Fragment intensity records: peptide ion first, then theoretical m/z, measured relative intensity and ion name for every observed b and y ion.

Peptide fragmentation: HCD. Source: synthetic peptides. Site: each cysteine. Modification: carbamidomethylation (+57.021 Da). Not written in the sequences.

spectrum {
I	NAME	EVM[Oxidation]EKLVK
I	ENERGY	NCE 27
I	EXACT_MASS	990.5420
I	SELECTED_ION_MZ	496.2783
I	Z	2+
- 147.11: 1000 [y1]
- 229.12: 200 [b2]
- 246.18: 280 [y2]
- 359.27: 160 [y3]
- 376.15: 60 [b3]
- 382.22: 500 [y6^2]
- 431.76: 300 [y7^2]
- 616.40: 240 [y5]
- 845.44: 330 [b7]
}

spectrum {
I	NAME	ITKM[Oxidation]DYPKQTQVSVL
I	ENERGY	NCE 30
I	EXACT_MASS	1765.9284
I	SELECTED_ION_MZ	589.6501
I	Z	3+
- 132.10: 735 [y1]
- 215.14: 816 [b2]
- 231.17: 439 [y2]
- 303.15: 41 [b5^2]
- 343.23: 51 [b3]
- 384.68: 112 [b6^2]
- 433.21: 31 [b7^2]
- 561.29: 71 [b9^2]
- 605.30: 235 [b5]
- 611.81: 194 [b10^2]
- 675.84: 1000 [b11^2]
- 725.37: 388 [b12^2]
- 768.36: 592 [b6]
- 768.89: 510 [b13^2]
- 818.42: 133 [b14^2]
}

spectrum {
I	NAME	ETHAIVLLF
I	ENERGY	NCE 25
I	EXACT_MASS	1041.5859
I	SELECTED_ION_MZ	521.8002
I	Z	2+
- 166.09: 650 [y1]
- 279.17: 270 [y2]
- 382.72: 80 [b7^2]
- 392.25: 10 [y3]
- 439.19: 70 [b4]
- 439.26: 40 [b8^2]
- 552.28: 120 [b5]
- 651.35: 370 [b6]
- 764.43: 1000 [b7]
- 877.51: 410 [b8]
}

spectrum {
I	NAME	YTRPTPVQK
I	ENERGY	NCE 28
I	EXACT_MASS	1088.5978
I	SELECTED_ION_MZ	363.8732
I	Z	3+
- 147.11: 160 [y1]
- 211.11: 30 [b3^2]
- 236.15: 150 [y4^2]
- 259.64: 10 [b4^2]
- 265.12: 30 [b2]
- 275.17: 170 [y2]
- 310.16: 40 [b5^2]
- 335.20: 20 [y6^2]
- 358.69: 40 [b6^2]
- 374.24: 110 [y3]
- 413.25: 150 [y7^2]
- 421.22: 130 [b3]
- 463.77: 1000 [y8^2]
- 471.29: 350 [y4]
- 518.27: 20 [b4]
- 572.34: 20 [y5]
- 619.32: 190 [b5]
- 669.39: 70 [y6]
- 815.44: 40 [b7]
}